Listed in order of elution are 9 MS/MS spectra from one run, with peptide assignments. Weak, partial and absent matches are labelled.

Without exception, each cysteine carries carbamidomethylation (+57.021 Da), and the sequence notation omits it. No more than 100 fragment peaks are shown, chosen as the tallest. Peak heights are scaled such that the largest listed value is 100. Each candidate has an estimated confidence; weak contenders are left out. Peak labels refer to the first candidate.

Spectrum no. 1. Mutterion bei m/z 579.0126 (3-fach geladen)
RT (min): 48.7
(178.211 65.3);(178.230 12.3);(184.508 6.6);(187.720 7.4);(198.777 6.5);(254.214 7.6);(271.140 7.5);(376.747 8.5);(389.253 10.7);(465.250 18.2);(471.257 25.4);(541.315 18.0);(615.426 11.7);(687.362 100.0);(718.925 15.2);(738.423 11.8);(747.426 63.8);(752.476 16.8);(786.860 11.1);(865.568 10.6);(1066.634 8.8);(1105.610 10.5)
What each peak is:
389.253,y2+
615.426,y4+
752.476,y5+
376.747,y5++
865.568,y6+
718.925,y12++
747.426,y13++
738.423,y13-H2O++
Rank 1: LKGSGNLEAIHIIK(+114.04)K (0.80); alternatively LKGSGNLEAIHIIKK(+114.04) (0.10)
Positional isomers that this scan does not fully resolve.

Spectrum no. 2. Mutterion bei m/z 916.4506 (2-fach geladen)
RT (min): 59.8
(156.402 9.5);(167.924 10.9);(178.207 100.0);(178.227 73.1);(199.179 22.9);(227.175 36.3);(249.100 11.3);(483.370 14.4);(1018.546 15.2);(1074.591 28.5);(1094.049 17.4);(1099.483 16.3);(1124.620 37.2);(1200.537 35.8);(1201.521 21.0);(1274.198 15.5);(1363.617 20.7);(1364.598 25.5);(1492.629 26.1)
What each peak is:
1099.483,y8+
1200.537,y9+
1363.617,y10+
1492.629,y11+
227.175,b2+
199.179,a2+
Rank 1: LLLEYTDSSYEEK(+114.04)K (0.80); alternatively LLLEYTDSSYEEKK(+114.04) (0.10)
Positional isomers that this scan does not fully resolve.

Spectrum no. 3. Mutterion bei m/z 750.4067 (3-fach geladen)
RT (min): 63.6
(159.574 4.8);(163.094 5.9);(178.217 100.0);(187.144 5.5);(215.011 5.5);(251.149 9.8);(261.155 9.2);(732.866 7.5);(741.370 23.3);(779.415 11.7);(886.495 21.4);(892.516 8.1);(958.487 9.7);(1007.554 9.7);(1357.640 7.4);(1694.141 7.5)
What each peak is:
261.155,y2+
886.495,y9+
251.149,b2+
779.415,b7+
892.516,b8+
1007.554,b9+
Rank 1: HLIGQVMIDK(+114.04)NPGITSAVNK (0.90)
Modifications: a diglycine remnant of ubiquitin on K10; Chemical formula: C97H165N29O30S; Intensity explained: 28%; Cleavages seen: 6 of 19; Stretches of unproven order: H1-L2, I3-M7, K10-N11, P12-V18, N19-K20

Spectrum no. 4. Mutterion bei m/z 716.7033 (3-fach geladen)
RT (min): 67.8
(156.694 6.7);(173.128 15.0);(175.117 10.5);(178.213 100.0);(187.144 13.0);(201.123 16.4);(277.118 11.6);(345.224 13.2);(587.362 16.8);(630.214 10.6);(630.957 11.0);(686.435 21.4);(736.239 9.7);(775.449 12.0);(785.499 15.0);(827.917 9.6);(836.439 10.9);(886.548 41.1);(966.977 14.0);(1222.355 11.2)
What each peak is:
175.117,y1+
345.224,y3+
587.362,y4+
686.435,y5+
785.499,y6+
886.548,y7+
836.439,y14++
201.123,b2+
827.917,y14-NH3++
173.128,a2+
277.118,int. FE
Rank 1: VTFEADENENITVVK(+114.04)GIR (0.90)
Modifications: a diglycine remnant of ubiquitin on K15; Chemical formula: C92H150N26O33; Intensity explained: 49%; Cleavages seen: 8 of 17; Stretches of unproven order: V1-T2, F3-E4, A5-I11, G16-I17

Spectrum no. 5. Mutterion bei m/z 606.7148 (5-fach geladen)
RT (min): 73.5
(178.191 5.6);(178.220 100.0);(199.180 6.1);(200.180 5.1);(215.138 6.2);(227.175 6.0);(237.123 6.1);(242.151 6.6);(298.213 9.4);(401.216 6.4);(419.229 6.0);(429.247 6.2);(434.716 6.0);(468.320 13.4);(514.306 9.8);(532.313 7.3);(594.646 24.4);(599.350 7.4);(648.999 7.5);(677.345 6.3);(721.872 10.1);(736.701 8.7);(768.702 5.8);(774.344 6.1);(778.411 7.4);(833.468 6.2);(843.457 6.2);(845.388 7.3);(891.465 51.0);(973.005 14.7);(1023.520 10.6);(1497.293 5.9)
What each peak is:
721.872,y11++
778.411,y12++
891.465,y14++
594.646,y14+++
973.005,y15++
648.999,y15+++
227.175,b2+
298.213,b3+
468.320,b5+
1023.520,b18++
199.180,a2+
215.138,int. LT
242.151,int. AVA
Rank 1: LLAVAIGADCTYPELTDK(+114.04)HKLADICK (0.45); alternatively LLAVAIGADCTYPELTDKHK(+114.04)LADICK (0.40); alternatively LLAVAIGADCTYPELTDKHKLADICK(+114.04) (0.05)
Positional isomers that this scan does not fully resolve.

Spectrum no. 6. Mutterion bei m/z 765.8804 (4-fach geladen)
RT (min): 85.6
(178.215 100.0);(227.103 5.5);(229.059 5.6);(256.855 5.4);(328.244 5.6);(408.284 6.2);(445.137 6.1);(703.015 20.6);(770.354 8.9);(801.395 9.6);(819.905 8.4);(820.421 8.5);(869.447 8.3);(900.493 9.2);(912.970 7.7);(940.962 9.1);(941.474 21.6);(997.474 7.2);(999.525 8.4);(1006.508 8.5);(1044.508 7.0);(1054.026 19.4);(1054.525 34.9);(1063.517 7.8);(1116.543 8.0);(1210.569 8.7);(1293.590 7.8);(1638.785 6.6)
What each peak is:
801.395,y6+
1063.517,y8+
940.962,y15++
1054.026,y17++
703.015,y17+++
770.354,b6+
1054.525,y17++ 13C
Rank 1: FM(+15.99)QTFVLAPEGSVANK(+114.04)FYVHNDIFR (0.60)

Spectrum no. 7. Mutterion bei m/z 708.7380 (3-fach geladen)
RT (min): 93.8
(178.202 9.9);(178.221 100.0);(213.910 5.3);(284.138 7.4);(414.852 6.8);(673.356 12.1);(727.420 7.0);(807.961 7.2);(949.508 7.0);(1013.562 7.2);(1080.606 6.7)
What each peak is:
673.356,y6+
1013.562,y9+
807.961,y13++
949.508,y15++
Rank 1: ILPWYPK(+114.04)VLNLGQALER (0.90)
Modifications: a diglycine remnant of ubiquitin on K7; Chemical formula: C100H158N26O25; Intensity explained: 19%; Cleavages seen: 4 of 16; Stretches of unproven order: P3-W4, Y5-V8, L9-L11, G12-R17

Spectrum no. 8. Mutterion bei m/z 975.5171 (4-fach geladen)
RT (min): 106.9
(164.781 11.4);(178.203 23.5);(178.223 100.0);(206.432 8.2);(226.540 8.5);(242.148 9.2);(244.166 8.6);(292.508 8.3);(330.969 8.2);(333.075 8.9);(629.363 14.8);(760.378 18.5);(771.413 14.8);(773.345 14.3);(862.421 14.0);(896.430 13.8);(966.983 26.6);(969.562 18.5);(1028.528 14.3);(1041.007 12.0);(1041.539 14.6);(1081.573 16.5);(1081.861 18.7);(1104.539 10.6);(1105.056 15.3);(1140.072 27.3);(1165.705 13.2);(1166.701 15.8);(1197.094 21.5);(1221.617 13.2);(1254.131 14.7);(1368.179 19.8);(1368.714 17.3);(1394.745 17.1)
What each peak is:
244.166,y2+
629.363,y6+
969.562,y9+
1165.705,y11+
1394.745,y13+
896.430,b8+
966.983,b17++
1104.539,b19++
1140.072,b20++
760.378,b20+++
1166.701,y11+ 13C
Rank 1: KPSPEELDK(+114.04)GIDPDSPLFQAILDNPVVQLGLTNPK (0.60); alternatively K(+114.04)PSPEELDKGIDPDSPLFQAILDNPVVQLGLTNPK (0.30)
Positional isomers that this scan does not fully resolve.

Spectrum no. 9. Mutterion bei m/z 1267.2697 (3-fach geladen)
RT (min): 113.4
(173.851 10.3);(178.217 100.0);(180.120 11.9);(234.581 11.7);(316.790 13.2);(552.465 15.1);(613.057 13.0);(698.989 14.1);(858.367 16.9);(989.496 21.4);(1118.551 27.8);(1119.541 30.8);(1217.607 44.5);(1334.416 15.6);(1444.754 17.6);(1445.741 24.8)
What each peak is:
989.496,y7+
1118.551,y8+
1217.607,y9+
1444.754,y11+
858.367,b8+
Rank 1: QMGQEIGNELDEQNEIIDDLANLVENTDEK(+114.04)LR (0.60)

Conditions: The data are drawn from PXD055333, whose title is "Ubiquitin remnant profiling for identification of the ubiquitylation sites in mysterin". Organism of origin: Homo sapiens. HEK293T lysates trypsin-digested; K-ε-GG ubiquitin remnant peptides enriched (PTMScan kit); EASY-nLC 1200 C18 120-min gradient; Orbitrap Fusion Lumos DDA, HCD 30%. Sample details: strain: HEK293T; material: cells; genotype: mysterin RING finger mutant (H4014N) overexpression; extract: K-ε-GG ubiquitin remnant peptide enrichment. Enzyme used for proteolysis: trypsin. Spectra were acquired by HCD fragmentation; the instrument was Orbitrap Fusion Lumos.